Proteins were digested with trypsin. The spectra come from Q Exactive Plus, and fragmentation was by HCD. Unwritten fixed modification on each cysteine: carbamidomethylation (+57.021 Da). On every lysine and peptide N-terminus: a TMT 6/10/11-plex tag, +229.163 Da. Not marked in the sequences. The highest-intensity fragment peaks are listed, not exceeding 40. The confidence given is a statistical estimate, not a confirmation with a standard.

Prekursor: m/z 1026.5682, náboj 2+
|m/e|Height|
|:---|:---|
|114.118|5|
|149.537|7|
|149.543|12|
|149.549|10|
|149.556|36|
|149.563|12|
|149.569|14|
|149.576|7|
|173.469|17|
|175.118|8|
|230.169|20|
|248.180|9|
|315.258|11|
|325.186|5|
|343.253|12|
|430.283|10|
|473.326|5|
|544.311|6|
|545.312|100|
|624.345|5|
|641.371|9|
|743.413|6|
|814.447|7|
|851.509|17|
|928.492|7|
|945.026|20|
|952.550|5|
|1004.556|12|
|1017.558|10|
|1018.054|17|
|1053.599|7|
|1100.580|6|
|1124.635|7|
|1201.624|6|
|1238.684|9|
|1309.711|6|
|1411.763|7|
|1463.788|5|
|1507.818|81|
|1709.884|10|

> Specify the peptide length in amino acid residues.
Residues: 18.

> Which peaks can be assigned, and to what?
175.118 y(1) +R; 544.311 y(5); 641.371 y(6) +P; 851.509 y(8) +PL; 952.550 y(9) +T; 1053.599 y(10) +T; 1124.635 y(11) +A; 1238.684 y(12) +N; 1309.711 y(13) +A; 1507.818 y(15) +PT; 1709.884 y(17) +SD; 343.253 b(1) +L; 430.283 b(2) +S; 545.312 b(3) +D; 743.413 b(5) +PT; 814.447 b(6) +A; 928.492 b(7) +N; 1100.580 b(9) +AT; 1201.624 b(10) +T; 1411.763 b(12) +PL; 624.345 b(4)-H2O; 315.258 a(1); 1017.558 precursor-H2O++; 1018.054 precursor-NH3++; 325.186 internal PVQ; 230.169 cleaved tag

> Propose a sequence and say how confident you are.
- LSDPTANATTPLPVQAAR - 0.99

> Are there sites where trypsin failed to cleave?
There are none.

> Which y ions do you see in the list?
y1, y5, y6, y8, y9, y10, y11, y12, y13, y15 and y17.

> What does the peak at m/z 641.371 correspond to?
The m/z 641.371 peak is y(6), meaning the last 6 residues (PVQAAR), charge 1+.

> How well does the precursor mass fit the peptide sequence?
Computed m/z 1026.5680, giving +0.2 ppm error.